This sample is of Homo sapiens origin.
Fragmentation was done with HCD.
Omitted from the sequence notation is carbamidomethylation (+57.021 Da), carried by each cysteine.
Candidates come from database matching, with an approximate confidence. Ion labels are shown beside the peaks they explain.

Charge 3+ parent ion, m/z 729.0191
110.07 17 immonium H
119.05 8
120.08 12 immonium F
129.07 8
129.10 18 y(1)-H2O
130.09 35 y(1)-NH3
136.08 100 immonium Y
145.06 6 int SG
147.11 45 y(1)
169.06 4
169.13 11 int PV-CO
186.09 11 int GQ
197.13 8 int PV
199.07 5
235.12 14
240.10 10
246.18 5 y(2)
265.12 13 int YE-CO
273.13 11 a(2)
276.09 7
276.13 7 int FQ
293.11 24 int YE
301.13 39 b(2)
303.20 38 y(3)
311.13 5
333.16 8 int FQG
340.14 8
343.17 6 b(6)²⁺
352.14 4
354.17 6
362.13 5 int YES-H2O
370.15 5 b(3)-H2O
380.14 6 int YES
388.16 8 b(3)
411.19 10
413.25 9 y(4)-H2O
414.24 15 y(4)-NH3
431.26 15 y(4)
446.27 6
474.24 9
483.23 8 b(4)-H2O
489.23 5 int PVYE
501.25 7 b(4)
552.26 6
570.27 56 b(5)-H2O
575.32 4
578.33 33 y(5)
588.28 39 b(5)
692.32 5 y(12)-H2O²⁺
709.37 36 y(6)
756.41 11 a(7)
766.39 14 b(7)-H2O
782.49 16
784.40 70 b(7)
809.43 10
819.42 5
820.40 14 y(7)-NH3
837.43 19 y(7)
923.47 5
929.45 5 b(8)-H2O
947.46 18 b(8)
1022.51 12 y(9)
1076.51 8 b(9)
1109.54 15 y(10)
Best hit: HYSLSPVYESGQQMFQGVK
Confidence: 99%
Modified residues: none | Formula: C98H145N25O30S | Calculated mass: 2184.0310 Da | Precursor mass error: +2.0 ppm | Matched intensity: 85% | Backbone bonds with an ion: 16 of 18 | Order not shown by the fragments: H1-Y2, G11-Q12